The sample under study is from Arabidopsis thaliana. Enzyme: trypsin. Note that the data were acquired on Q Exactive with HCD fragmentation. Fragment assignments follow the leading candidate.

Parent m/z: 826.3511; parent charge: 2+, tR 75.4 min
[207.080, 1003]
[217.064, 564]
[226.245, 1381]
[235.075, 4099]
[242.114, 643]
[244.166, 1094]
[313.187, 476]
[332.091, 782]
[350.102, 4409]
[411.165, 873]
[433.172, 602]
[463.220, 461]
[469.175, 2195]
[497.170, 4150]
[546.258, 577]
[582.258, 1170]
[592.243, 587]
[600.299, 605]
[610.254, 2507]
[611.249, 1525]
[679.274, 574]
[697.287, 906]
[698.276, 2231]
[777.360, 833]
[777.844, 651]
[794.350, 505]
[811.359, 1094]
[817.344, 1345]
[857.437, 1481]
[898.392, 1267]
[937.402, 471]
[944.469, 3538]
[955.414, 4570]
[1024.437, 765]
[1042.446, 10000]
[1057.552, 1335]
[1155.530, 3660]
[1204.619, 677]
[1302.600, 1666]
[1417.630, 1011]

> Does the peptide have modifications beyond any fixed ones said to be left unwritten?
Yes, the peptide carries oxidation on M1 and phosphorylation on S13.

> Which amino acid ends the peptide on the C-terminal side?
Lysine, symbol K.

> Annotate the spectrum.
- 207.080: a2
- 217.064: b2-H2O
- 235.075: b2
- 244.166: y2
- 313.187: y3-H3PO4
- 332.091: b3-H2O
- 350.102: b3
- 411.165: y3
- 433.172: b4-CH4SO
- 463.220: internal-SDFL
- 469.175: a4
- 497.170: b4
- 546.258: b5-CH4SO
- 582.258: a5
- 592.243: b5-H2O
- 600.299: y6-H3PO4
- 610.254: b5
- 611.249: y5
- 679.274: b6-H2O
- 697.287: b6
- 698.276: y6
- 777.360: p-H3PO4++
- 794.350: p-CH4SO++
- 811.359: y7
- 817.344: p-H2O++
- 857.437: y9-H3PO4
- 898.392: y8
- 937.402: y9-H2O
- 944.469: y10-H3PO4
- 955.414: y9
- 1024.437: y10-H2O
- 1042.446: y10
- 1057.552: y11-H3PO4
- 1155.530: y11
- 1204.619: y12-H3PO4
- 1302.600: y12
- 1417.630: y13

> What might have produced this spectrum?
M(+15.99)SDFLSGSLSAES(+79.97)PK
Match probability: 99%

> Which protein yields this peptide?
AT5g04550/T32M21_140 (At5g04550, Q9LZ71), residues 294 to 308; the same sequence is also encoded elsewhere (other genes: 1).

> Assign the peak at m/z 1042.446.
The signal at m/z 1042.446 corresponds to y10, namely the last 10 residues (SGSLSAESPK), charge 1+.

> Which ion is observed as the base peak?
The signal at m/z 1042.446 corresponds to y10, namely the last 10 residues (SGSLSAESPK), charge 1+.

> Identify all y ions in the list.
y2, y3, y5, y6, y7, y8, y9, y10, y11, y12 and y13.